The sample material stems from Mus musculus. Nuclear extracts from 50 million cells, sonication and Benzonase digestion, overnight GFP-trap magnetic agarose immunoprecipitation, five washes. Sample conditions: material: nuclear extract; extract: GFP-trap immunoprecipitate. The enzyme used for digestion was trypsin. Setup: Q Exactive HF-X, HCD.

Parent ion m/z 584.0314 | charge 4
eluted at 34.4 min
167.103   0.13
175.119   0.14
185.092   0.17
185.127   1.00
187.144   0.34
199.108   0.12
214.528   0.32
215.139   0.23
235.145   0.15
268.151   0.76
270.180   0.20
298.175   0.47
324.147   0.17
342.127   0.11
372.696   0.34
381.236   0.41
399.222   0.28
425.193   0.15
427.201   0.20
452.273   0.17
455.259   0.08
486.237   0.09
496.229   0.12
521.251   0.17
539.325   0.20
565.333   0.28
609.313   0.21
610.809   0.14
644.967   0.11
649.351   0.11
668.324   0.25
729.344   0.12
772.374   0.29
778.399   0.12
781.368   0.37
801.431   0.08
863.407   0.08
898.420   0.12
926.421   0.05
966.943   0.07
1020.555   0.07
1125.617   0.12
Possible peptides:
#1 LTWHAYPEDAENKEKESAKS - very high
PTMs: none
Calculated monoisotopic mass: 2332.0972 Da
Share of listed intensity explained: 32%
Bonds covered: 10 of 19
Organism: Mus musculus
Residues the ladder does not order: L1-T2, P7-E8, A10-K13, E16-S20
Assignments:
  187.144 a2
  215.139 b2
  342.127 internal-PED
  425.193 internal-TWH
  496.229 internal-TWHA
  521.251 y5
  609.313 b5
  610.809 y11++
  644.967 y17+++
  649.351 y6
  668.324 y12++
  772.374 b6
  778.399 y7
  781.368 y14++
  898.420 y16++
  966.943 y17++